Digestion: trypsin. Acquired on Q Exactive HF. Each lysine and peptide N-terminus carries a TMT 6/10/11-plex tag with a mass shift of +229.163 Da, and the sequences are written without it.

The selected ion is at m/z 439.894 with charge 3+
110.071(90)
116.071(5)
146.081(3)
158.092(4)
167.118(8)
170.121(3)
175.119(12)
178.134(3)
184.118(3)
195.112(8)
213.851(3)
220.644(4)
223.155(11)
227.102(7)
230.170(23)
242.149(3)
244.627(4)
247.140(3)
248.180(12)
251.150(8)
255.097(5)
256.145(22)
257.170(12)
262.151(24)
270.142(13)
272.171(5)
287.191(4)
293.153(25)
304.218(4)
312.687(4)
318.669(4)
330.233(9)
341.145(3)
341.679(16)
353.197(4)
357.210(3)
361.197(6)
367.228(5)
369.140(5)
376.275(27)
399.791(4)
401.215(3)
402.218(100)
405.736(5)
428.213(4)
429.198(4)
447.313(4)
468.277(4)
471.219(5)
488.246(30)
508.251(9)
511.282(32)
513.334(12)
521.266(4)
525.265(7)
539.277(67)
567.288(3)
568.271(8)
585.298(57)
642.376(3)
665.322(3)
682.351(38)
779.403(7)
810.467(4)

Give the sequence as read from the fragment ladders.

The precursor m/z of 439.894 at charge 3+ translates to a neutral mass of 1316.660 Da.

y ions, from the C-terminus, starting at water plus a proton (19.018):
y1 175.119: +156.101 = R
y2 262.151: +87.032 = S
y4 488.246: +226.095 = maybe E + P; order not shown
y5 585.298: +97.052 = P
y6 682.351: +97.053 = P
y7 779.403: +97.052 = P
From the last y ion to the intact peptide (MH+): 538.26 = residues not identified by this step

b series, N-terminal end first, starting from the mass of a proton (1.007):
b1 287.191: +286.184 = G with the terminal +229.16
b2 402.218: +115.027 = D
b3 539.277: +137.059 = H

That gives GDHPPP<gap 226.095>SR; these steps do not settle the rest.

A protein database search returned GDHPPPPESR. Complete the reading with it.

226.095 Da is PE, whose residues add up to 226.095.
Whole peptide: calculated 1316.668 Da, measured 1316.660.

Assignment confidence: near certain, 99%
Peak identities: 175.119 y1 | 262.151 y2 | 488.246 y4 | 244.627 y4^2+ | 585.298 y5 | 293.153 y5^2+ | 682.351 y6 | 341.679 y6^2+ | 779.403 y7 | 287.191 b1 | 402.218 b2 | 539.277 b3 | 270.142 b3^2+ | 318.669 b4^2+ | 158.092 y1-NH3 | 471.219 y4-NH3 | 567.288 y5-H2O | 568.271 y5-NH3 | 665.322 y6-NH3 | 521.266 b3-H2O | 511.282 a3 | 167.118 internal PP-CO | 195.112 internal PP | 227.102 internal PE | 110.071 H immonium | 230.170 whole tag